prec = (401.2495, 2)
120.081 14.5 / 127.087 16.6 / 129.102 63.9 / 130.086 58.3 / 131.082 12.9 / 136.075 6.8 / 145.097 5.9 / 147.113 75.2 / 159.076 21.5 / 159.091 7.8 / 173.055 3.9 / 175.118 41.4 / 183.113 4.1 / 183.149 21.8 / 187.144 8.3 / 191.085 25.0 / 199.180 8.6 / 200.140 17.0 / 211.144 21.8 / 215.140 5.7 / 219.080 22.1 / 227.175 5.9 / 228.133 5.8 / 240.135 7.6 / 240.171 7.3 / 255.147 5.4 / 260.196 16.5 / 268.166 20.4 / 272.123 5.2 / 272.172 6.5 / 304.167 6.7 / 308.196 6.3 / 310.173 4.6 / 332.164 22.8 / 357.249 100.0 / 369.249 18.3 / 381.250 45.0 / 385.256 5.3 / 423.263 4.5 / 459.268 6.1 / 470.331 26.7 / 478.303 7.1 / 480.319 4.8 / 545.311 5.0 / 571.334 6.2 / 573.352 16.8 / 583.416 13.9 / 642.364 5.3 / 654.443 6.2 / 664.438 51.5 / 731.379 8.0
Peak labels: 357.249 y3; 147.113 y1; 129.102 y1-H2O; 130.086 y1-NH3; 381.250 b4-CH4SO; 470.331 y4; 191.085 a2; 332.164 b3; 219.080 b2; 211.144 IP internal; 183.149 IP-CO internal; 268.166 b3-CH4SO; 369.249 p-CH4SO^2; 260.196 y2; 583.416 y5; 199.180 LI-CO internal; 478.303 b5-CH4SO; 304.167 a3; 227.175 LI internal
Best hit: M[Oxidation]ALIPIK
How sure: 0.99
Mods: oxidation on M1
Precursor mass error: +1.8 ppm
Matched intensity: 63%
Cleavages seen: 5 of 6
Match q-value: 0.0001
Taxon: Vibrio cholerae
Precursor neutral mass: 800.484 Da
Order not shown by the fragments: M1-A2

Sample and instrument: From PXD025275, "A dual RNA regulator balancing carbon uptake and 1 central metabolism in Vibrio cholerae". In terms of species, the sample is from Vibrio cholerae O1 biovar El Tor str. N16961. The sample: material: cell lysate immunoprecipitate; genotype: wild type with empty vector control; treatment: anti-FLAG pull-down; medium: LB; time: mid-log phase. The proteins were cleaved with trypsin. Instrument = Q Exactive Plus; fragmentation = HCD.